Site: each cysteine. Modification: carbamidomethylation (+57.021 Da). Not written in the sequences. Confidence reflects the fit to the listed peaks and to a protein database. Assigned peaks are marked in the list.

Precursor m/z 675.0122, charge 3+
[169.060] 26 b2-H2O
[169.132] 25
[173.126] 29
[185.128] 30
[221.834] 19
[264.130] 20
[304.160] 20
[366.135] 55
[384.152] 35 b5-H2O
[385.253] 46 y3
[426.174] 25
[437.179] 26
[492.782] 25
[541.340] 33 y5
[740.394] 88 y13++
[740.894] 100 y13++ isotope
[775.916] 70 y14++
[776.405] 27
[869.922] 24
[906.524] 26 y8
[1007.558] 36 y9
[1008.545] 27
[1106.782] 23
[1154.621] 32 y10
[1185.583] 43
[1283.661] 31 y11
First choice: EGGTGAAPVEFTDHIGVPLR
Match confidence: 0.90
Modified residues: none
Chemical formula: C89H139N25O29
Calculated mass: 2022.0171 Da
Precursor error: -1.1 ppm
Share of listed intensity explained: 56%
Bond coverage: 8 of 19
Observed mass: 2022.015 Da

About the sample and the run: Peptides were generated by digestion with trypsin. Instrument: Orbitrap Exploris 480 (fragmentation by HCD).